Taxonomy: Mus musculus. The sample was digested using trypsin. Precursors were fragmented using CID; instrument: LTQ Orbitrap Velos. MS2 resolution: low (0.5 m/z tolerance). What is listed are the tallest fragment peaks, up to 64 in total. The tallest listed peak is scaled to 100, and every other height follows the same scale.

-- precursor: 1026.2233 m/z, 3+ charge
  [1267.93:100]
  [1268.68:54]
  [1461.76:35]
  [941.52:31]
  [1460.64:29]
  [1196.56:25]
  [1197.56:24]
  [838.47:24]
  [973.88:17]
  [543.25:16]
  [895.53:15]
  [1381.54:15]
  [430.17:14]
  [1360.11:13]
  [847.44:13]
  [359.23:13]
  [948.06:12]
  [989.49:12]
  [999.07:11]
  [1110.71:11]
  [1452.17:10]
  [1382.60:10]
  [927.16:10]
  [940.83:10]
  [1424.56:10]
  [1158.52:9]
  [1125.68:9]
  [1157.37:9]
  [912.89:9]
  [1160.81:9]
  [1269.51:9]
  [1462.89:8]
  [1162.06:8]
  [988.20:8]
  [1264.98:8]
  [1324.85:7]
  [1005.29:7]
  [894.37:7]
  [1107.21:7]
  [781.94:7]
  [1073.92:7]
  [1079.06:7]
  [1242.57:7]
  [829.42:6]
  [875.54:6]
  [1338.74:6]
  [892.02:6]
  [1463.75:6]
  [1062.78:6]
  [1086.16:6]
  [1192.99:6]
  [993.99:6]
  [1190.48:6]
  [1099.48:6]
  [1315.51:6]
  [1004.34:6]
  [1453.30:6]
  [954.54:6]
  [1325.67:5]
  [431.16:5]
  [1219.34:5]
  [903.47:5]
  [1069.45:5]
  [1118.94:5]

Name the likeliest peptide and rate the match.
1) [TMT6plex]-EALPGGC[Nethylmaleimide]SLIC[Nethylmaleimide]K[TMT6plex]PSALAQC[Nethylmaleimide]LLR, probability 0.99

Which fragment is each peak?
m/z 359.23: b1
m/z 430.17: b2
m/z 431.16: b2 isotope
m/z 543.25: b3
m/z 940.83: b12++
m/z 941.52: y7
m/z 948.06: y13++
m/z 989.49: b13++
m/z 1069.45: b8
m/z 1099.48: y9
m/z 1160.81: b17++
m/z 1162.06: y16++
m/z 1190.48: y17++
m/z 1196.56: y10
m/z 1219.34: y18++
m/z 1267.93: y19++
m/z 1338.74: b19++
m/z 1360.11: y21++
m/z 1452.17: b21++

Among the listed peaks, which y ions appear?
y7, y9, y10, y13, y16, y17, y18, y19 and y21.

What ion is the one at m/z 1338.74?
m/z 1338.74 is labelled b19++, which refers to the first 19 residues (EALPGGCSLICKPSALAQC), charge 2+.

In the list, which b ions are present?
b1, b2, b3, b8, b12, b13, b17, b19 and b21.

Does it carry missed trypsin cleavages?
It has none.